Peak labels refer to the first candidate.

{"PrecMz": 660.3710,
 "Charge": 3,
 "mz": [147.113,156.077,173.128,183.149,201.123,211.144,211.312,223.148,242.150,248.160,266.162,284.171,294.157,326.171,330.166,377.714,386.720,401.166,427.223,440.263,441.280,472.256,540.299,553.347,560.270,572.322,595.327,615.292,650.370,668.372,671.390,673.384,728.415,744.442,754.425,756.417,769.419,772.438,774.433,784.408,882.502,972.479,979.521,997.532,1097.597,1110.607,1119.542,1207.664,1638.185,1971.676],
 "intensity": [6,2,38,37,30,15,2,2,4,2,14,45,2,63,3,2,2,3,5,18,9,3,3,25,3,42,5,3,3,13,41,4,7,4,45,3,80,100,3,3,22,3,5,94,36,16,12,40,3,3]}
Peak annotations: 147.113 -> y_1 | 173.128 -> VT-28 internal | 183.149 -> PI-28 internal | 201.123 -> VT internal | 211.144 -> PI internal | 242.150 -> AGL internal | 266.162 -> y_2-18 | 284.171 -> y_2 | 294.157 -> GVH internal | 326.171 -> PID internal | 330.166 -> DIT internal | 377.714 -> b_8-18^2 | 386.720 -> b_8^2 | 440.263 -> y_4 | 441.280 -> b_5 | 540.299 -> b_11-18^2 | 553.347 -> y_5 | 572.322 -> b_6 | 595.327 -> y_11-18^2 | 668.372 -> y_6 | 671.390 -> b_7 | 744.442 -> a_8 | 754.425 -> b_8-18 | 769.419 -> y_7 | 772.438 -> b_8 | 882.502 -> y_8 | 979.521 -> y_9-18 | 997.532 -> y_9 | 1097.597 -> b_11 | 1110.607 -> y_10 | 1207.664 -> y_11
Assignment: KAGLAMVTPIDITDLGVHK
Probability: 0.99
Close rivals: none in contention
Modified residues: none | Molecular formula: C88H151N23O26S | Theoretical neutral mass: 1978.0921 Da | Error: -0.5 ppm | Matched intensity: 93% | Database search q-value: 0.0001 | Order not shown by the fragments: K1-A5, G16-V17

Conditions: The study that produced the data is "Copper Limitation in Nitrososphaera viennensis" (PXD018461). Sample source (organism): Nitrososphaera viennensis EN76. Sample conditions: strain: EN76; material: cells; treatment: copper limitation (TETA chelator); time: 13 days; extract: TRIzol protein extract. The proteins had been digested by trypsin. Data were collected on Q Exactive Plus. Fragments with a clear isotope pattern were recalculated as singly charged ions.